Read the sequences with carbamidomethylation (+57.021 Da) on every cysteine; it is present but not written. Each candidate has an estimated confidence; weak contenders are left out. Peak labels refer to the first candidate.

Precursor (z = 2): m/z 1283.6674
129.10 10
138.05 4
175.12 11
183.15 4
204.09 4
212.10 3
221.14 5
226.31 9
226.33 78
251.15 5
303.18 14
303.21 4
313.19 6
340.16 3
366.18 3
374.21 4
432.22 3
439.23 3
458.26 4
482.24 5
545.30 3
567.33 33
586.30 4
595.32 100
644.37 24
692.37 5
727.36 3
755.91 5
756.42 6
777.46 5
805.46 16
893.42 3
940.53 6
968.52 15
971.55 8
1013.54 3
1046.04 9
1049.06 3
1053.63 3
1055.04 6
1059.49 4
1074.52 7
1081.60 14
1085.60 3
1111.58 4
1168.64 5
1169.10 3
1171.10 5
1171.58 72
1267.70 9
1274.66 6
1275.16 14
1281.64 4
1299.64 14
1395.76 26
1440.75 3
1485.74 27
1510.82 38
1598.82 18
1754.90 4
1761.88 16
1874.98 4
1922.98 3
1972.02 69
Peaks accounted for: 595.32 = b5+; 1171.58 = y10+; 1972.02 = y17+; 567.33 = a5+; 1485.74 = y13+; 1395.76 = b12+; 644.37 = y5+; 1598.82 = y14+; 805.46 = b7+; 1761.88 = y15+; 968.52 = b8+; 303.18 = y2+; 1081.60 = b9+; 1275.16 = prec-NH3++; 1299.64 = y11+; 175.12 = y1+; 1267.70 = b11+; 1046.04 = y18-H2O++; 1074.52 = y9+; 1274.66 = prec-H2O++; 940.53 = a8+; 1055.04 = y18++; 692.37 = b6+; 777.46 = a7+; 1168.64 = b10+; 251.15 = LH internal; 458.26 = b4+; 1874.98 = y16+; 374.21 = PIY internal; 1111.58 = y19++; 432.22 = y3+; 1922.98 = b17+; 366.18 = DLH internal; 1169.10 = y20++; 545.30 = y4+
Likeliest peptide: KTDLHPIYISVQPPSMDVLEQR [very high]
Chemical formula: C114H184N30O35S; Intensity explained: 71%; Neutral mass: 2565.320 Da

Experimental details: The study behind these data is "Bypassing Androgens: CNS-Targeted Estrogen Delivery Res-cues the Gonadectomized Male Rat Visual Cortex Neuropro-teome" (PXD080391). The sample derives from Rattus norvegicus. Conditions of this sample: strain: Brown Norway; material: visual cortex. Proteolysis: trypsin. Instrument for these spectra: Orbitrap Exploris 480.